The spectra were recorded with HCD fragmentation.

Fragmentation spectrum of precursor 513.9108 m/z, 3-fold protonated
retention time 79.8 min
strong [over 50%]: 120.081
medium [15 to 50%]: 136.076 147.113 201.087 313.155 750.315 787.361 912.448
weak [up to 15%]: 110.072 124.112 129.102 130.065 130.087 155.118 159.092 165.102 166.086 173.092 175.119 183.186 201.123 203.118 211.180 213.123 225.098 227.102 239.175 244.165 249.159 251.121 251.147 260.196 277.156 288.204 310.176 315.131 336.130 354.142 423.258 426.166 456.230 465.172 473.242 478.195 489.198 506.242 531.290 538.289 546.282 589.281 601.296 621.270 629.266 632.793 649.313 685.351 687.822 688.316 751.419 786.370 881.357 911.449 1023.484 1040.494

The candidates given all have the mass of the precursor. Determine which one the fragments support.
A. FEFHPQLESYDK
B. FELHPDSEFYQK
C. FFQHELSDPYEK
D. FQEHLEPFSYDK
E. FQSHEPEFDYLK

E, namely FQSHEPEFDYLK. Matches among the b and y ions: 2 for A, 1 for B, 2 for C, 2 for D and 11 for E.

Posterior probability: 99%
Ion assignments:
F immonium 120.081
Y immonium 136.076
y1 147.113
y7 911.449
y1-H2O 129.102
H immonium 110.072
y5 685.351
y1-NH3 130.087
int SHE 354.142
y3 423.258
y2 260.196
y11-NH3++ 688.316
y10++ 632.793
y8 1040.494
int SHE-H2O 336.130
int PEFD 489.198
y11-H2O++ 687.822
b5 629.266
int FDY 426.166
y8-NH3 1023.484
y7++ 456.230
y4 538.289
y9++ 589.281